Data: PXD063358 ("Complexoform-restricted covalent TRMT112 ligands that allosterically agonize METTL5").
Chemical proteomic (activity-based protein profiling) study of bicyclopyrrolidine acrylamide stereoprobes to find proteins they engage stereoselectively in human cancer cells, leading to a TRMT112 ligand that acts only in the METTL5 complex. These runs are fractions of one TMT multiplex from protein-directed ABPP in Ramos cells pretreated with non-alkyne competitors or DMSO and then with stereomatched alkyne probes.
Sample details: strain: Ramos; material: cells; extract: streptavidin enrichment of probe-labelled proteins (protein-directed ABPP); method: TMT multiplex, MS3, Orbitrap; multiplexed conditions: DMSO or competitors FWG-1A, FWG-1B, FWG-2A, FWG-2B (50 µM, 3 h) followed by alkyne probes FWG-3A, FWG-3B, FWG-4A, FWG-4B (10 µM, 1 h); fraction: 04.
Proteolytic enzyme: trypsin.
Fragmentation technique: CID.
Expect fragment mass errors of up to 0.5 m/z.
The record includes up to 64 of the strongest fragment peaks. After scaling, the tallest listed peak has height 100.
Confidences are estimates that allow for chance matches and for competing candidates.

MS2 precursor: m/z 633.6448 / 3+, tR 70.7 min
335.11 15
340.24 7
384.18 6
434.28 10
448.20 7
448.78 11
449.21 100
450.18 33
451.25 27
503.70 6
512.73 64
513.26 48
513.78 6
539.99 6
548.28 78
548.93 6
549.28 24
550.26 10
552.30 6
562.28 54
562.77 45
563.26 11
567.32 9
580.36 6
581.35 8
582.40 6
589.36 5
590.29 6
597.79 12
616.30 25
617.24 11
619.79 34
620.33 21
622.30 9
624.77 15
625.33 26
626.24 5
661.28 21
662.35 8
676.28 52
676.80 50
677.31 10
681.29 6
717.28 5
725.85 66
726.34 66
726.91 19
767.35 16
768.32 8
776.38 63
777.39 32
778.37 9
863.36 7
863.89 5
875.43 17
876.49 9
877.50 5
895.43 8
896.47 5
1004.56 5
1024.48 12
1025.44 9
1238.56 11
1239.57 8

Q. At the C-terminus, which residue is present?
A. Residue: arginine (R).

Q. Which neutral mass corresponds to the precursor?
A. Mass (neutral) 1897.913 Da, computed as (m/z − 1.00728) × 3.

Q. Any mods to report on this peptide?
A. Yes, specifically a TMTpro tag on the N-terminus and carbamidomethylation on C12.

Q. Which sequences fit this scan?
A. [+304.2071]-EFGEQEVDLVNC[+57.0215]R, near certain

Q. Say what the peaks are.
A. 335.11 y2 +C[+57.0215]R, 449.21 y3 +N, 548.28 y4 +V, 661.28 y5 +L, 776.38 y6 +D, 875.43 y7 +V, 1004.56 y8 +E, 434.28 b1 +[+304.2071]-E, 581.35 b2 +F, 767.35 b4 +GE, 384.18 b4²⁺, 895.43 b5 +Q, 448.20 b5²⁺, 1024.48 b6 +E, 512.73 b6²⁺, 562.28 b7²⁺ +V, 1238.56 b8 +D, 619.79 b8²⁺, 676.28 b9²⁺ +L, 725.85 b10²⁺ +V, 863.36 b12²⁺ +NC[+57.0215], 622.30 y10-H2O²⁺, 503.70 b6-H2O²⁺, 450.18 y3+i, 662.35 y5+i, 768.32 b4+i, 777.39 y6+i, 876.49 y7+i, 896.47 b5+i, 1025.44 b6+i, 1239.57 b8+i

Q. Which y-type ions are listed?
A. y2, y3, y4, y5, y6, y7 and y8.

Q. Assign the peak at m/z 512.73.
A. Ion: b6²⁺. m/z: 512.73. Corresponds to the first 6 residues (EFGEQE), charge 2+.